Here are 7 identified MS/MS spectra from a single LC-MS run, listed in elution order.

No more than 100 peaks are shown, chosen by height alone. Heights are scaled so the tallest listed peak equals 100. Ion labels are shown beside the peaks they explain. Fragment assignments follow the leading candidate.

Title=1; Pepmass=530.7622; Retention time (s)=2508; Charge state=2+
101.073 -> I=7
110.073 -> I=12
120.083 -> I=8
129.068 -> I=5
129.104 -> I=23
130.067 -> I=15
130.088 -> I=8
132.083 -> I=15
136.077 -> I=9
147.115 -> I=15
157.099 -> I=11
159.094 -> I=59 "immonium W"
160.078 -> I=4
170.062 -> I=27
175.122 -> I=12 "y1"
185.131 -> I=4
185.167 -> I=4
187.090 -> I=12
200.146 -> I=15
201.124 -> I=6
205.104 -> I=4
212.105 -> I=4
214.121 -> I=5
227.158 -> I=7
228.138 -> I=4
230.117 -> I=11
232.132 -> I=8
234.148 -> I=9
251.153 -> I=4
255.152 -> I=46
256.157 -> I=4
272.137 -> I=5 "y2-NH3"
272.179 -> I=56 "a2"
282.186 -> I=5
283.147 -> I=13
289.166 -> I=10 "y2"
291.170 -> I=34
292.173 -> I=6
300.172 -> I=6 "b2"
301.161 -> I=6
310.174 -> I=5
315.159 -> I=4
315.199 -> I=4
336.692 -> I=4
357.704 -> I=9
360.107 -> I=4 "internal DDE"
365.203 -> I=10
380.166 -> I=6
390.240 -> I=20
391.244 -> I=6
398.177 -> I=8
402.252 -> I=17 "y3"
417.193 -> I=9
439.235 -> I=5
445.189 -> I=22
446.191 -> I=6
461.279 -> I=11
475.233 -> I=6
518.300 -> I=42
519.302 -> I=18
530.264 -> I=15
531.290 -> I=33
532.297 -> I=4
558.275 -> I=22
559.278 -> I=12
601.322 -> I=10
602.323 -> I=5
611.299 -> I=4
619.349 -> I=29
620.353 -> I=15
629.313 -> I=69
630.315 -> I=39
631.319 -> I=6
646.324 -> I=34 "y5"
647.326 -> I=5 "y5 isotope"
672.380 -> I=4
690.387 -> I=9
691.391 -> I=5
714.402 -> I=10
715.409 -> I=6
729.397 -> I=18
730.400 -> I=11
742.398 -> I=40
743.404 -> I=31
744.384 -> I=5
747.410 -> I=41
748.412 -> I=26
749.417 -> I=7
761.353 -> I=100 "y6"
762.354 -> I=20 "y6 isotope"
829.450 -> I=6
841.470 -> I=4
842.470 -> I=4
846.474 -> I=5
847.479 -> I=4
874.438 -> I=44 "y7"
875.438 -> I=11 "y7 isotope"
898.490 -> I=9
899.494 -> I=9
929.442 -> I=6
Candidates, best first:
- WLDDEINR	0.99
Bond coverage: 6 of 7

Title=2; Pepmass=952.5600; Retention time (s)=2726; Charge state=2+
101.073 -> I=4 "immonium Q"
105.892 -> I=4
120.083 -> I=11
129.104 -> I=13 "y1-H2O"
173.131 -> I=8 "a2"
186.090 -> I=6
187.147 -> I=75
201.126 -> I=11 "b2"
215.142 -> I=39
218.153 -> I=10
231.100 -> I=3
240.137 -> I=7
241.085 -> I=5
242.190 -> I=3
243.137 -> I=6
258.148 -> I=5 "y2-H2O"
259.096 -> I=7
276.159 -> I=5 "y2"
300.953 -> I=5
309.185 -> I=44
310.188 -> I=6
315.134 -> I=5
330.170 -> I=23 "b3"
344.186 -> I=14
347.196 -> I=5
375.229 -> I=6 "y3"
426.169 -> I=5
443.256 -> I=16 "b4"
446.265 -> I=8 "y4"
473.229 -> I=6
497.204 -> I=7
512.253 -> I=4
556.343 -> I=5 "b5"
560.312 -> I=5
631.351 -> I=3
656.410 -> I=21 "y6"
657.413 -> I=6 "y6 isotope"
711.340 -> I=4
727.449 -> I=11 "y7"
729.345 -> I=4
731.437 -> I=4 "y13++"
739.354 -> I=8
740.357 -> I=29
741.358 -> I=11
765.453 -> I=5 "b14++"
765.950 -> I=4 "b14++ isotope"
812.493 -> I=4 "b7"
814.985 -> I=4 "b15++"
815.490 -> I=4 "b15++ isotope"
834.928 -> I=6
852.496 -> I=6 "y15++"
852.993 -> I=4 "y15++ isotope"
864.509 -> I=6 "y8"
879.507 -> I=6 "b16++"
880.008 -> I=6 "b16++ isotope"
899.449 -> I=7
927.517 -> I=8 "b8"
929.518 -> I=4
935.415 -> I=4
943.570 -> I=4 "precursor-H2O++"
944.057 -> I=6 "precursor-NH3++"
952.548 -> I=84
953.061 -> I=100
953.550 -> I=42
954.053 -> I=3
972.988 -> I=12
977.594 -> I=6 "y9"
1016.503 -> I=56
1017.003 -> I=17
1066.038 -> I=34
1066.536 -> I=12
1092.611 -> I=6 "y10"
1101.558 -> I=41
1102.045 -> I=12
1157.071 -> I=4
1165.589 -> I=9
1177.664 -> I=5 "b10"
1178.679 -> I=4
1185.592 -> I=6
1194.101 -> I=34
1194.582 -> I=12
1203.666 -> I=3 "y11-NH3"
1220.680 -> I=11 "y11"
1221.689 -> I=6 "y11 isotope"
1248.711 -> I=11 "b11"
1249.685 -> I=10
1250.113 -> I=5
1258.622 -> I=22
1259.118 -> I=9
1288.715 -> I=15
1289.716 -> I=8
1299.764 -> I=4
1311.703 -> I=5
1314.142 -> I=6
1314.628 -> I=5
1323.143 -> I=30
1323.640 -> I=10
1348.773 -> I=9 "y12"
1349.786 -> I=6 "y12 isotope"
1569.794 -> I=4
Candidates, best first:
- TVEILKQDLHAPLAVEK	0.99
Bond coverage: 14 of 16

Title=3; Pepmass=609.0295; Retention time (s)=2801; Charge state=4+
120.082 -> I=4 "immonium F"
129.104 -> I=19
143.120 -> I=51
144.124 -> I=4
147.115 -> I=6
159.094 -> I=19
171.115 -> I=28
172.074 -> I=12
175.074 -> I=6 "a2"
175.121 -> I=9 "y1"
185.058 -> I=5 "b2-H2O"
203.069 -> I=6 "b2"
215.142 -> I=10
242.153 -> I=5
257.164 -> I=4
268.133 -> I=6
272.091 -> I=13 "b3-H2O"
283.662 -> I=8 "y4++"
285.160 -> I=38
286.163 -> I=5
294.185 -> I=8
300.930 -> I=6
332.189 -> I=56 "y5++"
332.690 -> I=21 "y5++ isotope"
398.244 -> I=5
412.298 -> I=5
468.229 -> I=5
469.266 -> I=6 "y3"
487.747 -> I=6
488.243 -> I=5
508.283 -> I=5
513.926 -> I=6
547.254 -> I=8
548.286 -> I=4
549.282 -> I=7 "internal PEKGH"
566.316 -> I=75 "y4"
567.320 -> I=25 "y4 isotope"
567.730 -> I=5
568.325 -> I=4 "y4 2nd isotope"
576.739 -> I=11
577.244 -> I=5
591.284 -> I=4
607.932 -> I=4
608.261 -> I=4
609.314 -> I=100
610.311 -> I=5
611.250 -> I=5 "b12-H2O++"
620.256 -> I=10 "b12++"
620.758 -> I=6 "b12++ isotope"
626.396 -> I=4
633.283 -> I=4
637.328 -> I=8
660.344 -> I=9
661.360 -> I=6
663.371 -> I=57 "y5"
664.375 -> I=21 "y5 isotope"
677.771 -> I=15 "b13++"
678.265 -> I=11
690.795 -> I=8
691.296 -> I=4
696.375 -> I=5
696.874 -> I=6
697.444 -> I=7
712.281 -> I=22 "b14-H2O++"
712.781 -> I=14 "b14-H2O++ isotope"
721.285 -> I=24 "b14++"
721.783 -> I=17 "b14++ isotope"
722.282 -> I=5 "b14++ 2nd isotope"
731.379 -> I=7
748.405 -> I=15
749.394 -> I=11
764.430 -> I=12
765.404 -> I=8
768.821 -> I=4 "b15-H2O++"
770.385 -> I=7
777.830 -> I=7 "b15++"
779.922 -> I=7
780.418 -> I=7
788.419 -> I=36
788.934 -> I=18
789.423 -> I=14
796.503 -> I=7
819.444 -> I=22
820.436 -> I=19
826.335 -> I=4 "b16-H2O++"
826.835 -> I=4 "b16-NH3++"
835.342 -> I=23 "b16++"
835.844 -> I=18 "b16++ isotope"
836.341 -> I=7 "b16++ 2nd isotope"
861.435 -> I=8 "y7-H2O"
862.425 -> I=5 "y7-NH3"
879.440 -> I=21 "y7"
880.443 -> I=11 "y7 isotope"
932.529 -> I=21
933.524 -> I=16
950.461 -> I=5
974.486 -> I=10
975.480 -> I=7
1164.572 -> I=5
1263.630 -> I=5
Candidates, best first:
- DSSPEKGHGNDDDSLDTPPFFR	0.99
Bond coverage: 10 of 21
Another precursor seems to contribute: NGLLASLNSTAR (2+, m/z 608.85): b2 172.074, b3 285.160, b4 398.244, y5 548.286, y7 748.405, y8 819.444, y9 932.529

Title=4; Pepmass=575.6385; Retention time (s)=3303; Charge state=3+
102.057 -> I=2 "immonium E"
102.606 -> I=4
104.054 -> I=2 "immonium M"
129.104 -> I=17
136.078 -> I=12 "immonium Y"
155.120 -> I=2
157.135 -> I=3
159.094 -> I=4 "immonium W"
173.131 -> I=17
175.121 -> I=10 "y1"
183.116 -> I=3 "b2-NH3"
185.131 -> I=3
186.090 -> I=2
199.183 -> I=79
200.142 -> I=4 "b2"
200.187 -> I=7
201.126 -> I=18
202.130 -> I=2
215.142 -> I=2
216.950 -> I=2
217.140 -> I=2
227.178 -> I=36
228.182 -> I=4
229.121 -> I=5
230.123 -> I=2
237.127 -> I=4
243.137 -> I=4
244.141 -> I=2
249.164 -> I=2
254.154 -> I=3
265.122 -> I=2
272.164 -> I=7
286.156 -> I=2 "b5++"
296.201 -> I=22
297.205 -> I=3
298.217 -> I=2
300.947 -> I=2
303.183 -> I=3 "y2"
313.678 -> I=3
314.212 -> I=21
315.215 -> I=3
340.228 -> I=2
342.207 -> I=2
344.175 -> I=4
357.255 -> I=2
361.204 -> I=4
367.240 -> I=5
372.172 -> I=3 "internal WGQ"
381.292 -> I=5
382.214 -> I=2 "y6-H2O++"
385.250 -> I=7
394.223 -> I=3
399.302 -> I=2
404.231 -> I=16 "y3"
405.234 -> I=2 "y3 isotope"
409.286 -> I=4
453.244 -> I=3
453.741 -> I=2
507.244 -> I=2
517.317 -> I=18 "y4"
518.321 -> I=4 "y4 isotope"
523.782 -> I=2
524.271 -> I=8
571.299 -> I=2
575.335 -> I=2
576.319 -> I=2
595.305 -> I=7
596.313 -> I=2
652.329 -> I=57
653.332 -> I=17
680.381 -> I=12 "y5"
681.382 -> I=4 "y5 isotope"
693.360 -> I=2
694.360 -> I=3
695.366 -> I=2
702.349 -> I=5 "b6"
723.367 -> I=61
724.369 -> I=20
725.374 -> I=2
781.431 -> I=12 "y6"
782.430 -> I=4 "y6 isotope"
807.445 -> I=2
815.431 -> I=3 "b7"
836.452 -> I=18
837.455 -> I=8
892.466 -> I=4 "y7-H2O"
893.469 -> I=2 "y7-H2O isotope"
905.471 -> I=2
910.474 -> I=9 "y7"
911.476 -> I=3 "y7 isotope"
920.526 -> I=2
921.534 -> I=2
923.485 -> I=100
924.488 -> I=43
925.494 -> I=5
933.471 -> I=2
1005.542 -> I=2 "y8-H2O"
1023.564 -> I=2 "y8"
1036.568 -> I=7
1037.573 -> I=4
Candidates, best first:
- AKWGQMLETYLTQR	0.99
Bond coverage: 10 of 13
Another precursor seems to contribute: LLSLAGAYWR (2+, m/z 575.33): b2 227.178, b3 314.212, y2 361.204, y3 524.271, y4 595.305, y5 652.329, y6 723.367, y7 836.452, y8 923.485, y9 1036.568

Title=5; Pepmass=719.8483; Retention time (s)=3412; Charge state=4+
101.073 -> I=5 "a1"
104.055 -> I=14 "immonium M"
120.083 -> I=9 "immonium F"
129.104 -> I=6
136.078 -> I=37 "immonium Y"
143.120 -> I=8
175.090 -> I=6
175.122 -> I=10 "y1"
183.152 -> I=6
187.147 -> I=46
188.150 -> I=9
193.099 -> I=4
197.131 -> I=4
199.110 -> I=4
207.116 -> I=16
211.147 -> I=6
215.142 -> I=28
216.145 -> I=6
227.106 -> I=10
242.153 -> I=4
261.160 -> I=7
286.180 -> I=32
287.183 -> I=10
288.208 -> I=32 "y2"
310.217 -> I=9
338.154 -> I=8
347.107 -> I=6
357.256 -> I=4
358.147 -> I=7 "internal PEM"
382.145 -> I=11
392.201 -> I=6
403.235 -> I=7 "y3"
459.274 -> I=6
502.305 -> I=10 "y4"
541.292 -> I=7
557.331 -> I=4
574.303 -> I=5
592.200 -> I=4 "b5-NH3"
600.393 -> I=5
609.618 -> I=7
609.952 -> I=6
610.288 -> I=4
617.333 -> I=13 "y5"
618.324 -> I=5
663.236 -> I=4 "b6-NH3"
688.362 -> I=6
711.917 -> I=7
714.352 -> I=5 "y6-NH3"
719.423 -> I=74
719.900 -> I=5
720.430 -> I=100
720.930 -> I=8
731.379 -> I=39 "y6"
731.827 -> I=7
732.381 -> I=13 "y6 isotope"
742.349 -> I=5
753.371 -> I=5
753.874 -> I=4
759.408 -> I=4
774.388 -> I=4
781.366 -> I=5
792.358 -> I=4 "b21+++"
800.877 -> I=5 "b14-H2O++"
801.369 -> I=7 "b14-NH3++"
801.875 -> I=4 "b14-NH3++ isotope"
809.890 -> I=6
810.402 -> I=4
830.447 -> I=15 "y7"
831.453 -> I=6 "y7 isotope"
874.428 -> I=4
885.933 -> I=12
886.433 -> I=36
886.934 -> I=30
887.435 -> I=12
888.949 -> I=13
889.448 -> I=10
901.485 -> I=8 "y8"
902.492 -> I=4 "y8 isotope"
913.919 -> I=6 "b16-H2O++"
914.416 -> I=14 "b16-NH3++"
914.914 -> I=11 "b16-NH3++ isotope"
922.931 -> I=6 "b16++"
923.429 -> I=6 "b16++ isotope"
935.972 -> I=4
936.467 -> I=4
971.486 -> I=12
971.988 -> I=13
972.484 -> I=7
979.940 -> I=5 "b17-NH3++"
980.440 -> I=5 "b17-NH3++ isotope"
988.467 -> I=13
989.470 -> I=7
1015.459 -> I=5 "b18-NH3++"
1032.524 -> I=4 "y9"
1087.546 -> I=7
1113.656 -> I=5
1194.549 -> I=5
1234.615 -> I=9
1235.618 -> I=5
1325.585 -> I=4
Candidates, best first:
- QSDYDALAFVHHSFPEMAVNDVDIR	0.90
Bond coverage: 9 of 24
Another precursor seems to contribute: TLAVPIVHMMDTAAEDGNIR (3+, m/z 718.70): b2 215.142, b3 286.180, y4 459.274, y5 574.303, y7 774.388

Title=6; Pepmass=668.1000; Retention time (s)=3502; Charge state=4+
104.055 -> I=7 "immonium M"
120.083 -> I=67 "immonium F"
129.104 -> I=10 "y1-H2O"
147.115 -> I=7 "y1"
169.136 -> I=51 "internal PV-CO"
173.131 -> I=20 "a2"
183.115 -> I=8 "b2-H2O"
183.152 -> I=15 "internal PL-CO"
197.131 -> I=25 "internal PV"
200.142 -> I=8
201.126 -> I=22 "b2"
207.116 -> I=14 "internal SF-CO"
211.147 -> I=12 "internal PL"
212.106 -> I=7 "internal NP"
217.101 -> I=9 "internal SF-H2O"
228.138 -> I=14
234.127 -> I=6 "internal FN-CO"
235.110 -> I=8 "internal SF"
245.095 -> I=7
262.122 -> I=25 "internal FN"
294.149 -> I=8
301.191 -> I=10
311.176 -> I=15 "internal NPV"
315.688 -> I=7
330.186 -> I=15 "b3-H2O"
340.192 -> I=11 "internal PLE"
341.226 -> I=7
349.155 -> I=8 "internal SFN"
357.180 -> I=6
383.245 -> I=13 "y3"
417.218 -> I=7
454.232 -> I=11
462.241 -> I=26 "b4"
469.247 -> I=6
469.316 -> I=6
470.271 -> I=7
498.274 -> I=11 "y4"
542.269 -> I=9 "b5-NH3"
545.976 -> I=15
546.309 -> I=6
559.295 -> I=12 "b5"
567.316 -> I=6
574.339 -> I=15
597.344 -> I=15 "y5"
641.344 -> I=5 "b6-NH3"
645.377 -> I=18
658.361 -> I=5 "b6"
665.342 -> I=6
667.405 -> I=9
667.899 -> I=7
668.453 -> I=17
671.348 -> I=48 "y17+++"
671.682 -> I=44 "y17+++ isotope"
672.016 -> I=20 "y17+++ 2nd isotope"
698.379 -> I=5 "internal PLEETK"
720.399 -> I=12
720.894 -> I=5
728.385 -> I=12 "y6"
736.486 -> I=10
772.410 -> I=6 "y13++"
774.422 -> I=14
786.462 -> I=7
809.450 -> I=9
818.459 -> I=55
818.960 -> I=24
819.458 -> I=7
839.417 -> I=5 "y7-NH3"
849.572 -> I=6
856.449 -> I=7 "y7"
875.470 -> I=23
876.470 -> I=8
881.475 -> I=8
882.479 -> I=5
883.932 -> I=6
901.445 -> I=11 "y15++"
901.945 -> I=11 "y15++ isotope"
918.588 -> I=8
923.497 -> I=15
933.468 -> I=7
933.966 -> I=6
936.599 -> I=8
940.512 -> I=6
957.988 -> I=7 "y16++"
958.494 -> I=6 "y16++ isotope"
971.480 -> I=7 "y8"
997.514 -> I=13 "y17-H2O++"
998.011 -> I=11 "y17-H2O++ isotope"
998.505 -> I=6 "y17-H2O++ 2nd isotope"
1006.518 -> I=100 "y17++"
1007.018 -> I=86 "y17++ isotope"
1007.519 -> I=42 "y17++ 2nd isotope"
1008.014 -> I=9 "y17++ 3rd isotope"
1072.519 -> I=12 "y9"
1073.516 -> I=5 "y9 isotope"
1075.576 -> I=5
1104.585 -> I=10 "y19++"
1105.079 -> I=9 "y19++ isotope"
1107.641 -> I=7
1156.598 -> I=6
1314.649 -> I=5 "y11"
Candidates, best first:
- LSFNPVPLEETKEITDQMVDHVK	0.99
Bond coverage: 16 of 22

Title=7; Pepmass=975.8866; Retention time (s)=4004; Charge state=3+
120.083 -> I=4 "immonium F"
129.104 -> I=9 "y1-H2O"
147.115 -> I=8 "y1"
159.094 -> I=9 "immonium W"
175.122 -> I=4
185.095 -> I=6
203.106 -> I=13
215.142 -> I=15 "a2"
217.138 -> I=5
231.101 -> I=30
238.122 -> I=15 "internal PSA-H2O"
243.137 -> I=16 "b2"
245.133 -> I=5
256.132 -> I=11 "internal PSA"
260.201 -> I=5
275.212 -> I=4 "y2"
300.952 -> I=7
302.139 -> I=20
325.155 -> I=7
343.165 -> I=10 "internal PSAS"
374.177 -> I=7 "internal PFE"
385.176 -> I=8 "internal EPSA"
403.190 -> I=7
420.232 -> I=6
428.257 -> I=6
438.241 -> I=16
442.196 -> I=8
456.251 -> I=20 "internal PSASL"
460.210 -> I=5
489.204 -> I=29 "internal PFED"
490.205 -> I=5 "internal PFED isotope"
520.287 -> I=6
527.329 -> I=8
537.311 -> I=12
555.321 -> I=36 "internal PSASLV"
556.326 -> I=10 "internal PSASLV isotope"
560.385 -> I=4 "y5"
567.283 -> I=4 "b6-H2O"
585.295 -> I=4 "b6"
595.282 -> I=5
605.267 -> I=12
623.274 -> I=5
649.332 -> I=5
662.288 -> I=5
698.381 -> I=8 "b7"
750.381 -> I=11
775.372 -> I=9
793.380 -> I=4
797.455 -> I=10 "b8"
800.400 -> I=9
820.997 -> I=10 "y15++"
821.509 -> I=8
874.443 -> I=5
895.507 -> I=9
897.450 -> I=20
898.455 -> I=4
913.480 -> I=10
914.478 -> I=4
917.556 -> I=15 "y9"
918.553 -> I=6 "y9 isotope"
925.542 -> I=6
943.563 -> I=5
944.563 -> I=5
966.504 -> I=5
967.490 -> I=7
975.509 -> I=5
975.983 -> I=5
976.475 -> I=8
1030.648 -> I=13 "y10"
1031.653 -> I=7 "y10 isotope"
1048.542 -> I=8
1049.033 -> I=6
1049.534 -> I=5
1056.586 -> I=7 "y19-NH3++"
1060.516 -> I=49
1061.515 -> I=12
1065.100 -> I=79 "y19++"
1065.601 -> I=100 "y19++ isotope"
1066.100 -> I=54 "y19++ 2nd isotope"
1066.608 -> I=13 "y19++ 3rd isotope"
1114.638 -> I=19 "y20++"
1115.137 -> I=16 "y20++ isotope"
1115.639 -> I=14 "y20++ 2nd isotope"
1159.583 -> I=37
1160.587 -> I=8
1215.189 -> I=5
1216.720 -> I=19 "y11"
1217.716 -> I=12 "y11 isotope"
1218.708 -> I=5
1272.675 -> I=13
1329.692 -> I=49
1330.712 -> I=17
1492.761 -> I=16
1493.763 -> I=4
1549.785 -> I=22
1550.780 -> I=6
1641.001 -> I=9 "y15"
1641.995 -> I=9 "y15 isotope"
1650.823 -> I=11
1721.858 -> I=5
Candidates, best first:
- IEPSASLVPFEDPTLLWINSGVATLKK	0.99
Bond coverage: 11 of 26

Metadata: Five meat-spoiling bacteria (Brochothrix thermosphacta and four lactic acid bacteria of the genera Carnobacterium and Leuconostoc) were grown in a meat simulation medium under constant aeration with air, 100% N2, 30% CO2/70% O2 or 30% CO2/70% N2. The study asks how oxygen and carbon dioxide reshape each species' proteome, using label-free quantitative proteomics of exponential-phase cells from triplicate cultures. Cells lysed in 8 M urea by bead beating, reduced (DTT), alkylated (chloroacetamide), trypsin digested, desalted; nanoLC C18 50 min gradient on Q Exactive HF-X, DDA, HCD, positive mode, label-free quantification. The digesting enzyme was trypsin. The instrument in this experiment was Q Exactive HF-X; ions were fragmented by HCD.